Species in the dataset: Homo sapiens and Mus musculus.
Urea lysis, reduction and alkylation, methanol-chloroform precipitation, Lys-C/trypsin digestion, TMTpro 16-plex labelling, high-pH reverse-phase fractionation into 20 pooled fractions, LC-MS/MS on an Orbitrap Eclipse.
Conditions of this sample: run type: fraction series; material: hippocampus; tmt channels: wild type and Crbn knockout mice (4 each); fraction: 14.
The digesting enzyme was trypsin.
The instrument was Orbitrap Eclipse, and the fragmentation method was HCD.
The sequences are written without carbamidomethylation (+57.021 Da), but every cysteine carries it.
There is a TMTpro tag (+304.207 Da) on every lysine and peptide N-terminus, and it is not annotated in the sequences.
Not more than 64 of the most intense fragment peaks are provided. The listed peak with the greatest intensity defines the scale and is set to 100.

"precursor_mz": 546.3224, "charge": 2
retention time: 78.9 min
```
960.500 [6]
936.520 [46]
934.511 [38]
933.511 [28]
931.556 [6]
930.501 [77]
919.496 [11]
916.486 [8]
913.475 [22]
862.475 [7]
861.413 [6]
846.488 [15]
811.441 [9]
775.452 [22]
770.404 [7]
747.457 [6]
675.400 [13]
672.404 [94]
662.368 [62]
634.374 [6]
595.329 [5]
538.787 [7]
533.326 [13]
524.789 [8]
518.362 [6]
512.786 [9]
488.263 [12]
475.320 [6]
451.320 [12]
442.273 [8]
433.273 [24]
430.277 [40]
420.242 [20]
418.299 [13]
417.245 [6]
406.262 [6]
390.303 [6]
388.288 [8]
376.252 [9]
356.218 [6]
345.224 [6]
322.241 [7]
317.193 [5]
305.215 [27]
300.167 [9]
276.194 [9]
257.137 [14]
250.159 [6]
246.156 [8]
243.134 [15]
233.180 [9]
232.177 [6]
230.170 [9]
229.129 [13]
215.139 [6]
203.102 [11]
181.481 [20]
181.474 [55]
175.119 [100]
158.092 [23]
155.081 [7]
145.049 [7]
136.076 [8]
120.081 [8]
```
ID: DLELAAR (prob. 0.99)
Mods: only the fixed ones; Molecular formula: C41[13C]7H83N11[15N]2O15; Theoretical neutral mass: 1090.6307 Da; Precursor mass error: -0.4 ppm; Explained intensity: 43%; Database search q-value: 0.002
Fragment matches:
y1	175.12
y6	672.40
b3	662.37
y4	430.28
cleaved tag	305.22
y1-NH3	158.09
b4	775.45
b1	420.24
b5	846.49
b2	533.33
y2-NH3	229.13
y3-NH3	300.17
y2	246.16
a3	634.37
int(LEL)	356.22
a4	747.46
y3	317.19